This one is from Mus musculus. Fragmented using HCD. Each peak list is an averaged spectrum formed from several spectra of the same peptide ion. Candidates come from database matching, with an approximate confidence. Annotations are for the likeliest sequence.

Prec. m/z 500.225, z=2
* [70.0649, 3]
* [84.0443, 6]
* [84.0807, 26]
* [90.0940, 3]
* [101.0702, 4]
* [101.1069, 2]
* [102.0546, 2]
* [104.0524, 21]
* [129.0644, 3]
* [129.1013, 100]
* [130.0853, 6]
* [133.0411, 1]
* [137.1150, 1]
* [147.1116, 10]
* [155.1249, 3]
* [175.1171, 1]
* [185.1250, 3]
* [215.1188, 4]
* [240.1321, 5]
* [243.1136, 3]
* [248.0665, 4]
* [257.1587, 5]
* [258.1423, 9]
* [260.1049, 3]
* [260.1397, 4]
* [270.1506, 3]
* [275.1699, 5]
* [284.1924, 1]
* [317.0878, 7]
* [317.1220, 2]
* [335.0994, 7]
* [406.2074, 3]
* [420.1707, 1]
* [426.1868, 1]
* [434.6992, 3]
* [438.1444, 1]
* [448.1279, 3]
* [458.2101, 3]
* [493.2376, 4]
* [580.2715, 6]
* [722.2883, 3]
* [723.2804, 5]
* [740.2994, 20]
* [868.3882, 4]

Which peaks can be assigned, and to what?
  147.1116 y1 +K
  275.1699 y2 +Q
  406.2074 y3 +M
  493.2376 y4 +S
  580.2715 y5 +S
  740.2994 y6 +C[Carbamidomethyl]
  868.3882 y7 +K
  434.6992 y7++
  260.1397 b2 +MK
  420.1707 b3 +C[Carbamidomethyl]
  129.1013 y1-H2O
  130.0853 y1-NH3
  257.1587 y2-H2O
  258.1423 y2-NH3
  722.2883 y6-H2O
  723.2804 y6-NH3
  426.1868 y7-NH3++
  243.1136 b2-NH3
  317.0878 int C[Carbamidomethyl]SS-H2O
  335.0994 int C[Carbamidomethyl]SS
  84.0443 immonium Q-NH3
  84.0807 immonium K-NH3
  101.0702 immonium Q
  101.1069 immonium K
  104.0524 immonium M
  133.0411 immonium C(cam)

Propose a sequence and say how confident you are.
MKC[Carbamidomethyl]SSMQK (99%)

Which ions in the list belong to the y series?
y1, y2, y3, y4, y5, y6 and y7.

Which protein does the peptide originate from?
Albumin (Alb, P07724), residues 222 to 229.